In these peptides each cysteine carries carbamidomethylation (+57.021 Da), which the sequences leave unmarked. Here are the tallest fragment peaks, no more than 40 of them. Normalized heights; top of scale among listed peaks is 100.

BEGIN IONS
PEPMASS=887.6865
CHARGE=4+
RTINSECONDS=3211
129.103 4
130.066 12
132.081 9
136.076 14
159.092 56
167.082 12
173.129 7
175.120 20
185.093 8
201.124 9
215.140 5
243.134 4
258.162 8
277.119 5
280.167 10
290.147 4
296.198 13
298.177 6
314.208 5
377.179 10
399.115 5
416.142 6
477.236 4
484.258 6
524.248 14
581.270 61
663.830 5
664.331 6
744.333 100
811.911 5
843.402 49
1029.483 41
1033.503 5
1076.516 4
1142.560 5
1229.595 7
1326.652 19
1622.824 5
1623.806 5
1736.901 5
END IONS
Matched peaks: 175.120 [y1]; 290.147 [y2]; 377.179 [y3]; 524.248 [y4]; 581.270 [y5]; 744.333 [y6]; 843.402 [y7]; 1029.483 [y8]; 1142.560 [y9]; 1229.595 [y10]; 1326.652 [y11]; 663.830 [y11^2]; 201.124 [b2]; 314.208 [b3]; 1622.824 [b15]; 811.911 [b15^2]; 296.198 [b3-H2O]; 173.129 [a2]; 167.082 [internal PS-H2O]; 185.093 [internal PS]; 215.140 [internal TI]; 243.134 [internal IE]; 277.119 [internal FE]; 280.167 [internal PSL-H2O]; 298.177 [internal PSL]; 416.142 [internal QGDD]; 477.236 [internal SLFE]; 484.258 [internal PSLW]; 136.076 [Y immonium]; 159.092 [W immonium]; 664.331 [y11^2+i]
Call: ISLFEGANFKGN[+0.9840]TIEIQGDDAPSLWVYGFSDR, probability 0.40; alternatively ISLFEGAN[+0.9840]FKGNTIEIQGDDAPSLWVYGFSDR, probability 0.35; alternatively ISLFEGANFKGNTIEIQGDDAPSLWVYGFSDR with an M+1 precursor, probability 0.05
Precursor neutral mass: 3546.717 Da

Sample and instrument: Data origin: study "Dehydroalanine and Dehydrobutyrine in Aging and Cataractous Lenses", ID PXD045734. The sample is from Homo sapiens. Experimental condition: material: lens fiber cells; extract: urea-insoluble fraction; lens region: inner nucleus. The proteins underwent trypsin digestion. Measured on Q Exactive (HCD).